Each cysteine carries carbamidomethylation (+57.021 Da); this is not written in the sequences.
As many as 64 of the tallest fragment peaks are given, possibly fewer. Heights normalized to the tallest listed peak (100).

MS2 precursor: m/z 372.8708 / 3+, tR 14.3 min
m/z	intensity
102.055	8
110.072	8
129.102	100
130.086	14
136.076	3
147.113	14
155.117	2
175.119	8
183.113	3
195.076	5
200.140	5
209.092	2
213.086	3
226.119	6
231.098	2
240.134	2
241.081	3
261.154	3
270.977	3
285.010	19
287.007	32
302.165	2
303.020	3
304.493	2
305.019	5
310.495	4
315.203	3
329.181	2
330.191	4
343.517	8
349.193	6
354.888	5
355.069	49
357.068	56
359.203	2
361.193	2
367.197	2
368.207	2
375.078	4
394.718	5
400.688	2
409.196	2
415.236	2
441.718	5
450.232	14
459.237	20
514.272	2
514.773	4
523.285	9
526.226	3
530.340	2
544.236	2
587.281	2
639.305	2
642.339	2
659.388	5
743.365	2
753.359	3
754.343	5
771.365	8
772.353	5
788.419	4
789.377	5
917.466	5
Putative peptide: AKEEERLNK (confidence 0.99)
Mods: none | Calculated mass: 1115.5935 Da | Bond coverage: 8 of 8 | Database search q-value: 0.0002 | Organism: Mus musculus | Observed mass: 1115.591 Da | Stretches of unproven order: none
Fragment assignments:
ion	m/z
imm(E)	102.055
y_1-18	129.102
y_1-17	130.086
y_1	147.113
b_2-17	183.113
b_2	200.140
y_2	261.154
b_3	329.181
y_5(2+)	330.191
y_8(3+)	349.193
parent-17(3+)	367.197
y_6(2+)	394.718
y_7-18(2+)	450.232
y_7(2+)	459.237
y_8-18(2+)	514.272
y_8-17(2+)	514.773
y_8(2+)	523.285
y_4	530.340
EEER internal	544.236
y_5	659.388
b_6	743.365
y_6	788.419
y_7	917.466

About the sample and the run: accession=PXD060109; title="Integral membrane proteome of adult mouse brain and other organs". Sample organism: Mus musculus. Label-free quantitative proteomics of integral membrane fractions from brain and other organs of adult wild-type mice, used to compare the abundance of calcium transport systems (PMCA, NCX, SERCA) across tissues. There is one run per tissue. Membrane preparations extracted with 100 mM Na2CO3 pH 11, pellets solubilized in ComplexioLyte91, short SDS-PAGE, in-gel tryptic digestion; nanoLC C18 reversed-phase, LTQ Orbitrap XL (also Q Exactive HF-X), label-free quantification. Recorded for this sample: genotype: wild type; material: intestine; extract: integral membrane fraction (carbonate-extracted); time: adult. Enzymatic digestion was performed using trypsin.